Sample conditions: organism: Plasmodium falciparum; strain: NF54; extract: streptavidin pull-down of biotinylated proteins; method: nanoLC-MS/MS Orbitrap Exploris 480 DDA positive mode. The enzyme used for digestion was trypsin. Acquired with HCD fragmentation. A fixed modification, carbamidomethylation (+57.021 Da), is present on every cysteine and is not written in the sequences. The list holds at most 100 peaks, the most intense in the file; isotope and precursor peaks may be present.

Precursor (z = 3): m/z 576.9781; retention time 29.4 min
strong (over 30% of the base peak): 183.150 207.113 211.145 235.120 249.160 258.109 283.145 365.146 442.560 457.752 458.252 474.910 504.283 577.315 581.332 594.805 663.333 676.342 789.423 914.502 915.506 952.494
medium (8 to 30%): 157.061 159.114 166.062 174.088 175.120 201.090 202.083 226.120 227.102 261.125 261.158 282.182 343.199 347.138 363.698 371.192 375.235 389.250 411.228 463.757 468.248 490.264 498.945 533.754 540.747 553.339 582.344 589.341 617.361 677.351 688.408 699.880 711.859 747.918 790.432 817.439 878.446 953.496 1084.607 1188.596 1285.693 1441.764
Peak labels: y2 +NK 261.16 | y3 +K 389.25 | y4 +D 504.28 | y5 +I 617.36 | y6 +A 688.41 | y7 +E 817.44 | y8 +P 914.50 | y8++ 457.75 | y10 +GL 1084.61 | y14++ 747.92 | y14+++ 498.95 | a2 207.11 | int. AEG 258.11 | int. PLA 282.18 | int. LAEG 371.19 | int. PLAE 411.23 | int. PLAEG 468.25 | int. PLAEGL 581.33 | y8++ isotope 458.25 | y8 isotope 915.51
First choice: AYPLAEGLPEAIDKNK - high
Mods: none
Theoretical neutral mass: 1727.9094 Da
Intensity explained: 35%
Cleavages seen: 9 of 15
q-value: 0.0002
Neutral mass: 1727.912 Da
Order not shown by the fragments: A1-Y2, P3-E6, G7-L8, N15-K16
Apparently also in the isolation window: NSYLWDTVR/2 at m/z 577.29, with y1 175.12 | b2 202.08 | b3 365.15 | y3 375.24 | y4 490.26 | y5 676.34 | y7 952.49